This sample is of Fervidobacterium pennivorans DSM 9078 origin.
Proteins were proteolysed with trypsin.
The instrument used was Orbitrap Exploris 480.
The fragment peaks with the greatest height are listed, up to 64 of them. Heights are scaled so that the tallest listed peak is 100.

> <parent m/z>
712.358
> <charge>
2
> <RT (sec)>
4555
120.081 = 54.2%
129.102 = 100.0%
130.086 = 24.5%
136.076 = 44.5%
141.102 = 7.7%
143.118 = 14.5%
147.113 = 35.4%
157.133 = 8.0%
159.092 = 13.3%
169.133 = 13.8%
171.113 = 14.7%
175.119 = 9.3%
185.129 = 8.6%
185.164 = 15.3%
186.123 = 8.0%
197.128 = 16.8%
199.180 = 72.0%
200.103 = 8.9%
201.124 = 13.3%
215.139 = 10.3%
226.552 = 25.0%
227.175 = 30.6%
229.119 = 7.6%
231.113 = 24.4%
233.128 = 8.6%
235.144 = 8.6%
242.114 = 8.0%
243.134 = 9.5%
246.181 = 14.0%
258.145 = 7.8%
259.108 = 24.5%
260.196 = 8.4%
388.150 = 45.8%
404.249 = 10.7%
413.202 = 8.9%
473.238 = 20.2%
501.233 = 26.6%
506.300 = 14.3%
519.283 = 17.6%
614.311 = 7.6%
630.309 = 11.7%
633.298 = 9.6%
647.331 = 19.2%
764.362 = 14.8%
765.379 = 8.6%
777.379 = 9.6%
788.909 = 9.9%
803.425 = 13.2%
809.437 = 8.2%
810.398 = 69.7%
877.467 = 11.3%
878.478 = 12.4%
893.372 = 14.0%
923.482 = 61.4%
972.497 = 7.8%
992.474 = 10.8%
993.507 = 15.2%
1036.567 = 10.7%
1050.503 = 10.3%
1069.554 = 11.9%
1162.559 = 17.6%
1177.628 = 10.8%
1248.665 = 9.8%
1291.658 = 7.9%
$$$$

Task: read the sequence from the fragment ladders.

Precursor neutral mass is 1422.701 Da (m/z 712.358, charge state 2+).

From a start of water plus a proton (19.018), the y ions read from the C-terminal end:
y1 147.113: +128.095 = K
y3 404.249: +257.136 = perhaps A + W, or E + K, or R + T (order unknown)
y4 519.283: +115.034 = D
y5 647.331: +128.048 = Q
y6 810.398: +163.067 = Y
y7 923.482: +113.084 = L/I
y8 1036.567: +113.085 = L/I
Spacing between the final y ion and MH+: 387.14 = an unresolved gap

b series | from N-terminus | start H+ (1.007):
b2 259.108: +258.101 = a mass that would fit E + E
b3 388.150: +129.042 = E
b4 501.233: +113.083 = L/I
b5 614.311: +113.078 = L/I
b6 777.379: +163.068 = Y

Sequence with mass gaps: <gap 258.101>ELLYQD<gap 257.136>K. Any L could be I.

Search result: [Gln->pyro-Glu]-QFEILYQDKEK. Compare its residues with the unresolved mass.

[Gln->pyro-Glu]-QF weighs 258.100, for the gap of 258.101.
KE weighs 257.138, for the gap of 257.136.
The peptide's calculated mass is 1422.703 Da.

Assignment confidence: firm, 99%
Peak labels:
y1-H2O 129.102
IL-CO internal 199.180
y6 810.398
y7 923.482
Imm-F 120.081
b3 388.150
Imm-Y 136.076
y1 147.113
IL internal 227.175
b4 501.233
b2 259.108
y1-NH3 130.086
a2 231.113
a4 473.238
y5 647.331
y4 519.283
y5-NH3 630.309
y3 404.249
y8 1036.567
EI-CO internal 215.139
b6 777.379
EI internal 243.134
y2-H2O 258.145
b5 614.311